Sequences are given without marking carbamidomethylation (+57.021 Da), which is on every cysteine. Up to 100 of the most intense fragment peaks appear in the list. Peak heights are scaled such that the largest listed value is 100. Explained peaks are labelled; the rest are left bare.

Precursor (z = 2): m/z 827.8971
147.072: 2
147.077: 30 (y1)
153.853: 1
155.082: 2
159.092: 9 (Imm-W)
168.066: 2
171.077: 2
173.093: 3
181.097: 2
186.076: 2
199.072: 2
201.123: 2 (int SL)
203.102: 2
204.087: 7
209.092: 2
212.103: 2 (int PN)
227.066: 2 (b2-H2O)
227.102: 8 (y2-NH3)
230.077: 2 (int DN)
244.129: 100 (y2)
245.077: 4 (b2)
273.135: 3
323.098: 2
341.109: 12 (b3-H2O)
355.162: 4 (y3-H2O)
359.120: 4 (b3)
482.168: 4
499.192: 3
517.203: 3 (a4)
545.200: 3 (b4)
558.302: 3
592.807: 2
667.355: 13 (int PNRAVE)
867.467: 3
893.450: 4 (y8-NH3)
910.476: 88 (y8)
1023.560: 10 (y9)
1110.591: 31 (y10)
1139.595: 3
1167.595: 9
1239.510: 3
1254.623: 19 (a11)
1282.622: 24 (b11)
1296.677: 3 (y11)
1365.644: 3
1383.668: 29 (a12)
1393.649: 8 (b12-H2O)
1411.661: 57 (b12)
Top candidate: EDNWSLPNRAVEPQ [0.99]
Modified residues: none
Calculated mass: 1653.7747 Da
Matched intensity: 87%
Backbone bonds with an ion: 8 of 13
Precursor neutral mass: 1653.780 Da

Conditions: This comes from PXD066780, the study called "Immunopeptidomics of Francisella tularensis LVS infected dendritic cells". No protease was added before measurement. Spectra from Q Exactive.